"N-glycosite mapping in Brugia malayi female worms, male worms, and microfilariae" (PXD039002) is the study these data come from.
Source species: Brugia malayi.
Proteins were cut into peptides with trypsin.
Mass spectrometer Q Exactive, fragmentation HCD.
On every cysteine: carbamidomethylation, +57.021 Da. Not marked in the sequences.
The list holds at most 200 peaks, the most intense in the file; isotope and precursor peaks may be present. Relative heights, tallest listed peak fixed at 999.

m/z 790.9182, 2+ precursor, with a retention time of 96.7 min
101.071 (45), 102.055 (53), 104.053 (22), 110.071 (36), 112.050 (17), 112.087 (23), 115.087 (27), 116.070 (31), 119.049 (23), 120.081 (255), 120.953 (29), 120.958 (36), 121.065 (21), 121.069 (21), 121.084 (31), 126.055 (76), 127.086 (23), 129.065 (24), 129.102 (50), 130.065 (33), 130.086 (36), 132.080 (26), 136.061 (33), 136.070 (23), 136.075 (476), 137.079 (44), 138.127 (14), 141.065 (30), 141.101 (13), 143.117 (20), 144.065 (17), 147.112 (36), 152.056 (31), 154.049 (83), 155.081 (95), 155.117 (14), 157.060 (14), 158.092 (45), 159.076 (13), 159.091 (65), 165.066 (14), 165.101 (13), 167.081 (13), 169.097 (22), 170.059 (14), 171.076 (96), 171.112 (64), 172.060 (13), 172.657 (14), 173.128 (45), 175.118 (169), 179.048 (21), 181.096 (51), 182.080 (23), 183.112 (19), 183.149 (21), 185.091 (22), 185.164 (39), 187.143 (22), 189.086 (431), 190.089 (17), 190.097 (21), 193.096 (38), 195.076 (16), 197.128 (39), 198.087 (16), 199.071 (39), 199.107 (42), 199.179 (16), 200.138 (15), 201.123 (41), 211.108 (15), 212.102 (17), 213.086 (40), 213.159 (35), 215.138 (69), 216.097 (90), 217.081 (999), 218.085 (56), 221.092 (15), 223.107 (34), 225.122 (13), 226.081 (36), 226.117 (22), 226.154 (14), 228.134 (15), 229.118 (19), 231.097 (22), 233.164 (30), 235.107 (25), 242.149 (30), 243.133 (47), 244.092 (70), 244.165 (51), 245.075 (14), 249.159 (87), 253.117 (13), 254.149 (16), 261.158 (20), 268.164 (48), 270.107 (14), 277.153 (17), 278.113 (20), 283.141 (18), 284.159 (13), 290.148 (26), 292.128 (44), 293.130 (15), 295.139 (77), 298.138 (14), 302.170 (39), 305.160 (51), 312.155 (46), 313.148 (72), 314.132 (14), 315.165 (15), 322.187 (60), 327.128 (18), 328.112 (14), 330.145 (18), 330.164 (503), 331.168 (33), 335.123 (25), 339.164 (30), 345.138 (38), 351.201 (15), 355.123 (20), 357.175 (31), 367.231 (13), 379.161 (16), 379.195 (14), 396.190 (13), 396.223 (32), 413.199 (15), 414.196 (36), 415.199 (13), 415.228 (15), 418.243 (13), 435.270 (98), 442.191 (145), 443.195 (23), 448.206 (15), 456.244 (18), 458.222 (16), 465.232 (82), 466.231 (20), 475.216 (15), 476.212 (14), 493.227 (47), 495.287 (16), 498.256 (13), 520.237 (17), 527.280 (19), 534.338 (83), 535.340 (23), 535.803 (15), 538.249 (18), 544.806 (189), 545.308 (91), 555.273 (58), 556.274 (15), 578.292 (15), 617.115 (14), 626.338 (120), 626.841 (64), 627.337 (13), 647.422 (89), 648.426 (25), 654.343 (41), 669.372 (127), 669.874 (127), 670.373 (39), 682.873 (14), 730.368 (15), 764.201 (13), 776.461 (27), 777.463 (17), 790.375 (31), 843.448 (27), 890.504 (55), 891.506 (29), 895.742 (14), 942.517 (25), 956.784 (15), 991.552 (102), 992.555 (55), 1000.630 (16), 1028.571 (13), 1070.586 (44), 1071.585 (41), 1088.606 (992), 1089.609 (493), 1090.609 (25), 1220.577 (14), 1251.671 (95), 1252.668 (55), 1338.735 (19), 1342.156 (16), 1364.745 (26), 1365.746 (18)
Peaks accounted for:
* 217.081 = b2
* 1088.606 = y9
* 330.164 = b3
* 1089.609 = y9 isotope
* 136.075 = imm(Y)
* 189.086 = a2
* 120.081 = imm(F)
* 544.806 = y9 2+
* 175.118 = y1
* 442.191 = internal-PTNE
* 626.338 = y10 2+
* 991.552 = y8
* 435.270 = y3
* 1251.671 = y10
* 545.308 = y9 2+ isotope
* 216.097 = internal-TN
* 647.422 = y5
* 249.159 = internal-LY-CO
* 534.338 = y4
* 465.232 = a4
* 295.139 = internal-PTN-H2O
* 313.148 = internal-PTN
* 244.092 = internal-NE
* 215.138 = internal-EL-CO
* 626.841 = y10 2+ isotope
* 171.112 = internal-PT-CO
* 322.187 = y2
* 555.273 = internal-PTNEL
* 218.085 = b2 isotope
* 1252.668 = y10 isotope
* 890.504 = y7
* 992.555 = y8 isotope
* 102.055 = imm(E)
* 181.096 = internal-PT-H2O
* 305.160 = y2-NH3
* 493.227 = b4
* 243.133 = internal-EL
* 312.155 = b3-H2O
* 158.092 = y1-NH3
* 137.079 = imm(Y) isotope
* 1070.586 = y9-H2O
* 199.107 = internal-PT
* 654.343 = internal-PTNELV
* 1071.585 = y9-H2O isotope
* 185.164 = internal-LV-CO
* 199.071 = b2-H2O
* 302.170 = a3
* 345.138 = internal-TNE
* 226.081 = internal-NE-H2O
* 213.159 = internal-LV
* 331.168 = b3 isotope
* 357.175 = internal-NEL
* 233.164 = internal-IF-CO
* 339.164 = internal-NEL-H2O
* 891.506 = y7 isotope
* 776.461 = y6
* 1364.745 = y11
* 648.426 = y5 isotope
* 1090.609 = y9 2nd isotope
* 443.195 = internal-PTNE isotope
* 112.087 = imm(R-NH3)
* 535.340 = y4 isotope
* 261.158 = internal-IF
* 1365.746 = y11 isotope
* 327.128 = internal-TNE-H2O
* 456.244 = internal-NELV
* 190.089 = a2 isotope
* 277.153 = internal-LY
* 777.463 = y6 isotope
* 458.222 = internal-TNEL
* 198.087 = internal-TN-H2O
* 535.803 = y9-H2O 2+
* 475.216 = b4-H2O
* 556.274 = internal-PTNEL isotope
* 682.873 = y11 2+
* 476.212 = internal-YPTN
* 627.337 = y10 2+ 2nd isotope
* 225.122 = internal-EL-H2O
* 418.243 = y3-NH3
Hits: {"SELYPTNELVIFR": "99%"}
Modifications: none | Formula: C73H113N17O22 | Calculated monoisotopic mass: 1579.8246 Da | Share of listed intensity explained: 71% | Bond coverage: 11 of 12 | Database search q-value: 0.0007 | From protein: BTB/POZ domain containing protein (Bm8155, A0A0K0JUX9) | Taxon: Brugia malayi | Observed mass: 1579.822 Da | Order not shown by the fragments: S1-E2